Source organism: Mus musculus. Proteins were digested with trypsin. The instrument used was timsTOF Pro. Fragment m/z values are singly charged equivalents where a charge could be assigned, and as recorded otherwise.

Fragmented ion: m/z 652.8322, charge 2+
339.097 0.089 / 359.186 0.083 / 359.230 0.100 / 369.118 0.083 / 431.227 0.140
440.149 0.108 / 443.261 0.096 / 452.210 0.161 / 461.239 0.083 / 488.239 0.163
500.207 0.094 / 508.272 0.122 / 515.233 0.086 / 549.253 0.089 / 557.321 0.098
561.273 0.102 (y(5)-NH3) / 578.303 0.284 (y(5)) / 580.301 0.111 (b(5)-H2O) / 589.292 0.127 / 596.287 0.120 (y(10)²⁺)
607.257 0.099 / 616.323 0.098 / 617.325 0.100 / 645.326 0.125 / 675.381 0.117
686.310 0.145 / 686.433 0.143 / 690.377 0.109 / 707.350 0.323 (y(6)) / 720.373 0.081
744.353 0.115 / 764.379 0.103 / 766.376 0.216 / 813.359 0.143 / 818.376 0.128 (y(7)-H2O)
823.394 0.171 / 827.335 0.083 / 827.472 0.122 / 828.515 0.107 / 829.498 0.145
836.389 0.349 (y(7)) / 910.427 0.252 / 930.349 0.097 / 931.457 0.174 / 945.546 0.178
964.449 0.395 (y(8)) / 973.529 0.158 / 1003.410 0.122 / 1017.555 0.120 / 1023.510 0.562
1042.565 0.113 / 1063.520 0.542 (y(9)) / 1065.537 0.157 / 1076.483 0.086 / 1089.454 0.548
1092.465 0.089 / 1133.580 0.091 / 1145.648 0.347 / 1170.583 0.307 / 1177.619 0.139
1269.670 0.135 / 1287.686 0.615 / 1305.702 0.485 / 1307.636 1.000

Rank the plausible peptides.
LQVQEEAFNAR (confidence 0.99)

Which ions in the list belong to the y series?
y5, y6, y7, y8, y9 and y10.